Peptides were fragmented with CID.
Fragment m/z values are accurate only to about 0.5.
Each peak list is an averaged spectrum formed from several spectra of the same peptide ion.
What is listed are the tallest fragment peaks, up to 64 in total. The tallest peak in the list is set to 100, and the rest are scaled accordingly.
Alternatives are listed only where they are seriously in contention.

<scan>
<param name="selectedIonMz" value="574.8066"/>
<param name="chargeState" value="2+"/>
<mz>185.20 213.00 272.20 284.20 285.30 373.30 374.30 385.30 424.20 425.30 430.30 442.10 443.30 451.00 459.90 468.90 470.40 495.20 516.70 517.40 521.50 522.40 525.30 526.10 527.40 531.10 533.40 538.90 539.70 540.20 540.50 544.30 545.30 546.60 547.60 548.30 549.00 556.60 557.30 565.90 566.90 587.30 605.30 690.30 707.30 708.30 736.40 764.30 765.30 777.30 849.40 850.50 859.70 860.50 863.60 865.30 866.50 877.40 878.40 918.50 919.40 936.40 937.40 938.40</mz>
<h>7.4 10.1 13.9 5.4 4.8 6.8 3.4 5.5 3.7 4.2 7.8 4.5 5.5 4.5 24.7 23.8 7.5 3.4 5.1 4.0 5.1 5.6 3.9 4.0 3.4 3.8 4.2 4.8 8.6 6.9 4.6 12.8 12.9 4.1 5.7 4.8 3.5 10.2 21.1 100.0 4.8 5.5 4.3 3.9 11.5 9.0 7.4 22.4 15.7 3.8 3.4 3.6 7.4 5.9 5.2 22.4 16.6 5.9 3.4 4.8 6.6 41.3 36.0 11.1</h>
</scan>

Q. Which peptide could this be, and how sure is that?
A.
1) VIATGYNGTPR: 99%

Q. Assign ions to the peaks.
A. 565.90 = parent-H2O++, 936.40 = y9, 459.90 = y9-H2O++, 468.90 = y9++, 764.30 = y7, 865.30 = y8, 272.20 = y2, 544.30 = y5, 707.30 = y6, 213.00 = b2, 430.30 = y4, 185.20 = a2, 373.30 = y3, 919.40 = y9-NH3, 877.40 = b9, 587.30 = b6-H2O, 385.30 = b4, 284.20 = b3, 442.10 = b5, 605.30 = b6, 690.30 = y6-NH3, 878.40 = b9 M+1

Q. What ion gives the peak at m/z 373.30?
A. At m/z 373.30: y3, corresponding to the last 3 residues (TPR), charge 1+.

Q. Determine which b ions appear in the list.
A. b2, b3, b4, b5, b6 and b9.